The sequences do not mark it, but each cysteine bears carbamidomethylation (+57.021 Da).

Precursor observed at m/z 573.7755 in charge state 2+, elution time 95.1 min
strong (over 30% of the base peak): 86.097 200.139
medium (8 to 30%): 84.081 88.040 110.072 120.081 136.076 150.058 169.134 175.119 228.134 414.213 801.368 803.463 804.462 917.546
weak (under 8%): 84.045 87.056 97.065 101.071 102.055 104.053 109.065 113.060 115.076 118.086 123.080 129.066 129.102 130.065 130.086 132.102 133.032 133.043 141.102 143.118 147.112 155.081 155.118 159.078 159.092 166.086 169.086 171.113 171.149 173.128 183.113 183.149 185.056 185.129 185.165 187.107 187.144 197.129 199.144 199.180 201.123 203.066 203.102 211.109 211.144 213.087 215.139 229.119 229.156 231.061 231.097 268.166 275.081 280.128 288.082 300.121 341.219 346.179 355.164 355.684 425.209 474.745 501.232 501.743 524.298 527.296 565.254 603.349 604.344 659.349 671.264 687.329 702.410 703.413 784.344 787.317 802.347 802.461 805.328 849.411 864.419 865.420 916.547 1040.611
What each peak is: y1 +M 150.058 | y3 +PV 346.179 | b2 +IN 228.134 | b3 +W 414.213 | b4 +I 527.296 | b5 +C 687.329 | b6 +N 801.368 | b2-NH3 211.109 | b6-NH3 784.344 | a2 200.139 | imm L/I 86.097 | imm N 87.056 | imm M 104.053 | imm C(cam) 133.043 | imm W 159.092
Peptide matches:
1) INWICNPVM, uncertain, 60%
Neutral mass: 1145.536 Da

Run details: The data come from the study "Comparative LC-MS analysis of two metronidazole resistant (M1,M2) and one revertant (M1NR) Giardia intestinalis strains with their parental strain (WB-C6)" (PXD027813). This sample is of Giardia lamblia ATCC 50803 origin. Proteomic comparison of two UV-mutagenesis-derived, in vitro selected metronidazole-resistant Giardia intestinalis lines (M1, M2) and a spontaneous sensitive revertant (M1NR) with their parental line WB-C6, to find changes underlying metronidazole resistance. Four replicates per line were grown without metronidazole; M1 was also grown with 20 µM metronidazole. Experimental condition: material: trophozoite cells; medium: TYI-S-33; strain: WB-C6; genotype: parental, metronidazole sensitive. Protease for the digest: trypsin. Fragment spectra were generated by HCD and measured on Q Exactive Plus.